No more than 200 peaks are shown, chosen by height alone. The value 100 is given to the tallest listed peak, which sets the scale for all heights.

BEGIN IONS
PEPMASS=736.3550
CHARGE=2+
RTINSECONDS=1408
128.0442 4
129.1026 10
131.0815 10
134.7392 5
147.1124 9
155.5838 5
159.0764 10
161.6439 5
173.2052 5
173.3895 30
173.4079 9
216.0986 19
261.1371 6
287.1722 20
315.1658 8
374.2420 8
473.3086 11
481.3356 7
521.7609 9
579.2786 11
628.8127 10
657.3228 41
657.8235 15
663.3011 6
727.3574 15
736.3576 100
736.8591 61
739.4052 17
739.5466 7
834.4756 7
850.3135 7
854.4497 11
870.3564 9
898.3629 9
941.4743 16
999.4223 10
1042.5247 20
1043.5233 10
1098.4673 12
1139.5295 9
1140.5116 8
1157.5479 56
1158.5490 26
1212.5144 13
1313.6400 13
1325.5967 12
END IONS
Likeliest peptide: SAGVDTSDHEVNIK
Certainty: 0.99
Modifications: none; Molecular formula: C60H98N18O25; Monoisotopic mass: 1470.6951 Da; Specificity: one end was not made by the enzyme; Order taken from the database: S1-A2
Annotation:
* 129.1026 = y1-H2O
* 131.0815 = a2
* 147.1124 = y1
* 159.0764 = b2
* 216.0986 = b3
* 287.1722 = a4
* 315.1658 = b4
* 374.2420 = y3
* 473.3086 = y4
* 521.7609 = y9++
* 579.2786 = y10++
* 628.8127 = y11++
* 657.3228 = y12++
* 657.8235 = y12++ M+1
* 663.3011 = b13++
* 727.3574 = p-H2O++
* 736.3576 = p++
* 736.8591 = p++ M+1
* 739.4052 = y6
* 854.4497 = y7
* 870.3564 = b9
* 941.4743 = y8
* 999.4223 = b10
* 1042.5247 = y9
* 1043.5233 = y9 M+1
* 1098.4673 = b11
* 1139.5295 = y10-H2O
* 1140.5116 = y10-NH3
* 1157.5479 = y10
* 1158.5490 = y10 M+1
* 1212.5144 = b12
* 1313.6400 = y12
* 1325.5967 = b13

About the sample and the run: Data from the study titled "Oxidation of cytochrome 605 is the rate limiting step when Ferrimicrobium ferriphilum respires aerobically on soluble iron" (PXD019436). Species of origin: Ferrimicrobium acidiphilum DSM 19497. Sample conditions: run type: fraction series; strain: DSM 19497; material: cells; fraction: basic reverse phase fraction 02. The protease used was trypsin. Spectra were acquired by HCD fragmentation; the instrument was Orbitrap Fusion.